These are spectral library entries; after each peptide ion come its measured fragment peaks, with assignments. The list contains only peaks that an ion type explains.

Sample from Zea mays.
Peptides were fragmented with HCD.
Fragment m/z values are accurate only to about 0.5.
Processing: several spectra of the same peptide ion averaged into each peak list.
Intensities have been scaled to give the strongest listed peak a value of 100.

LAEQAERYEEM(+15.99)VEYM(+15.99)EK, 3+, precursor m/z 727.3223
1219.6  40 b10 or y9
1090.6  27 b9 or y8
989.6  26 y15-H2O++
961.5  26 y7
870.1  100 y13++
814.5  32 y6
715.4  57 y5
586.3  49 y4
423.3  35 y3
314.2  16 b3
157.1  80 a2
130.1  20 y1-NH3
Assignment confidence: 99%

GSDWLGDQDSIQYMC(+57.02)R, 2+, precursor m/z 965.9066
1486.7  15 y12 isotope
1485.7  23 y12
1373.6  60 y11 isotope
1372.6  100 y11
1355.6  7 y11-NH3
1315.6  18 y10
1201.6  15 y9 isotope
1200.6  29 y9
1182.6  7 y9-H2O
1073.5  12 y8 isotope
1072.5  26 y8
870.5  11 y6
758.4  9 y5 isotope
757.4  32 y5
616.4  5 b6
541.3  5 b5-H2O
531.3  12 a5
466.2  22 y3
418.2  23 a4
335.2  14 y2
260.1  8 b3
Assignment confidence: 99%